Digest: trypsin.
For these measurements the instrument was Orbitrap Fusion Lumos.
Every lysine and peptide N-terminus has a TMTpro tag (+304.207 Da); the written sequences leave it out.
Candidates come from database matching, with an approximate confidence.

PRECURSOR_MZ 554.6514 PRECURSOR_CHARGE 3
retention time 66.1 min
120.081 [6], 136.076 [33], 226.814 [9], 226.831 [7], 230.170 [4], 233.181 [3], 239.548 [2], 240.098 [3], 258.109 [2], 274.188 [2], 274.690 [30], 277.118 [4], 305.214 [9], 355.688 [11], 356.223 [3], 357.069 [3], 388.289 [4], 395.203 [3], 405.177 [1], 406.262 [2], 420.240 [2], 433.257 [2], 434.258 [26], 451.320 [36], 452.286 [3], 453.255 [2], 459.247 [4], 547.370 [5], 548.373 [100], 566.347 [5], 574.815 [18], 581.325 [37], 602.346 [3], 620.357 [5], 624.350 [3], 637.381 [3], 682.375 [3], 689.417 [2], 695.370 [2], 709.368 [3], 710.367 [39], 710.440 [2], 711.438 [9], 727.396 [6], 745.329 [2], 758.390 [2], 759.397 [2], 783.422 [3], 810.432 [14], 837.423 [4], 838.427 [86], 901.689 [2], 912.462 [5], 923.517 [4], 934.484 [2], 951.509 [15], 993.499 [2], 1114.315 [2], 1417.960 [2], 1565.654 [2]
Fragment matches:
y1 +K 451.320
y2 +P 548.373
y2++ 274.690
y3 +Y 711.438
y3++ 356.223
b1 +E 434.258
b2 +F 581.325
b3 +E 710.367
b4 +Q 838.427
b5 +I 951.509
b5-NH3 934.484
a1 406.262
a3 682.375
a4 810.432
a5 923.517
int(EQ-H2O) 240.098
int(EQ) 258.109
int(FE) 277.118
int(FEQ) 405.177
imm(F) 120.081
imm(Y) 136.076
tag ion 305.214
Rank 1: EFEQIYPK (confident, 99%)
Precursor mass error: +0.1 ppm
Bond coverage: 7 of 7
Stretches of unproven order: none